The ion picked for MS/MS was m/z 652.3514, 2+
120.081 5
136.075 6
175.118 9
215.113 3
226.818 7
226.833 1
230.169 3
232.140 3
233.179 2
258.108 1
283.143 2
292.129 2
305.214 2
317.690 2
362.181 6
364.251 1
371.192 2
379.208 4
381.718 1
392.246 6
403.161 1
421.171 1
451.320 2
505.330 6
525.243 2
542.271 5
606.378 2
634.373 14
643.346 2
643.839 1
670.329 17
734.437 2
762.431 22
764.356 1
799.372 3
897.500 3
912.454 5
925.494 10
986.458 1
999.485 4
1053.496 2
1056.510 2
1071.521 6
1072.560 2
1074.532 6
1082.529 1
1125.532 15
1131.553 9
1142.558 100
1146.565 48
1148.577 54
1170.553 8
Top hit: [TMTpro]-SLEQYFGR - almost certain, 99%
Mods: a TMTpro tag on the N-terminus
Formula: C53[13C]7H91N13[15N]2O17
Mass error: -0.8 ppm
Neutral mass: 1302.688 Da
Order not shown by the fragments: none
Peak annotations:
120.081 5 imm F
136.075 6 imm Y
175.118 9 y1
215.113 3 y2-NH3
226.818 7 unassigned
226.833 1 unassigned
230.169 3 unassigned
232.140 3 y2
233.179 2 unassigned
258.108 1 unassigned
283.143 2 unassigned
292.129 2 unassigned
305.214 2 whole tag
317.690 2 unassigned
362.181 6 y3-NH3
364.251 1 a1
371.192 2 int. LEQ
379.208 4 y3
381.718 1 unassigned
392.246 6 b1
403.161 1 int. EQY-H2O
421.171 1 int. EQY
451.320 2 unassigned
505.330 6 b2
525.243 2 y4-NH3
542.271 5 y4
606.378 2 a3
634.373 14 b3
643.346 2 p-H2O 2+
643.839 1 p-NH3 2+
670.329 17 y5
734.437 2 a4
762.431 22 b4
764.356 1 unassigned
799.372 3 y6
897.500 3 a5
912.454 5 y7
925.494 10 b5
986.458 1 unassigned
999.485 4 unassigned
1053.496 2 unassigned
1056.510 2 unassigned
1071.521 6 unassigned
1072.560 2 b6
1074.532 6 unassigned
1082.529 1 unassigned
1125.532 15 unassigned
1131.553 9 unassigned
1142.558 100 unassigned
1146.565 48 unassigned
1148.577 54 unassigned
1170.553 8 unassigned

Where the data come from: Peptides were generated by digestion with trypsin. Run on Orbitrap Fusion Lumos.